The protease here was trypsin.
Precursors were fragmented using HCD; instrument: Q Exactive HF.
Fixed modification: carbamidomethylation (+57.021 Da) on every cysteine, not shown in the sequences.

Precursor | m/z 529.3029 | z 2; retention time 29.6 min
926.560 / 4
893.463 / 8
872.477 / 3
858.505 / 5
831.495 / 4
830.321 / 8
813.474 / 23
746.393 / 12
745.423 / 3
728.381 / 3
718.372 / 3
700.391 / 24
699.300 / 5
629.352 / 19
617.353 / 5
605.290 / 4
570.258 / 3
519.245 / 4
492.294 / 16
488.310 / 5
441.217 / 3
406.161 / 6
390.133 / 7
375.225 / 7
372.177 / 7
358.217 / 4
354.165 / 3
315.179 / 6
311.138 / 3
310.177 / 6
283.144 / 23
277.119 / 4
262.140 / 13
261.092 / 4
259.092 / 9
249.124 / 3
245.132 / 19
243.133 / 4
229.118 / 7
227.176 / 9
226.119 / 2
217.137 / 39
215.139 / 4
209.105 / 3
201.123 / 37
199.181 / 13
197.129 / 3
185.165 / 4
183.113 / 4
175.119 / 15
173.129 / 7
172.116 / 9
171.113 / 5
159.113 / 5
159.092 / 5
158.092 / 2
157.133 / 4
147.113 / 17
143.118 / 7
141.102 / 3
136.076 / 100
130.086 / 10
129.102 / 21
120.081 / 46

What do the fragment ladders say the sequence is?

Precursor m/z 529.3029, charge 2+, neutral mass 1056.591 Da.

y-ion ladder, read starting at the C-terminus, from H2O plus a proton (19.018):
y1 175.119: +156.101 = R
y(n) 492.294: +317.175 = an open gap
y(n) 629.352: +137.058 = H
y(n) 700.391: +71.039 = A
y(n) 813.474: +113.083 = L/I
y(n) 926.560: +113.086 = L/I
Gap from the last y ion to MH+: 131.04 = M

Take a proton (1.007) as the start and read the b series from the N-terminus:
b2 245.132: +244.125 = a mass that would fit F + P, or L/I + M
b3 358.217: +113.085 = L/I

That gives MLLAH<gap 317.175>R; these steps do not settle the rest. Any L could be I.

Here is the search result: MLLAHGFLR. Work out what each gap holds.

GFL weighs 317.174, for the gap of 317.175.
Total: 1056.590 Da calculated, 1056.591 Da from the precursor.

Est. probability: 99%
Assignments: 120.08 (Imm-F), 158.09 (y1-NH3), 175.12 (y1), 217.14 (a2), 245.13 (b2), 315.18 (y5(2+)), 358.22 (b3), 492.29 (y4), 629.35 (y5), 700.39 (y6), 813.47 (y7), 926.56 (y8)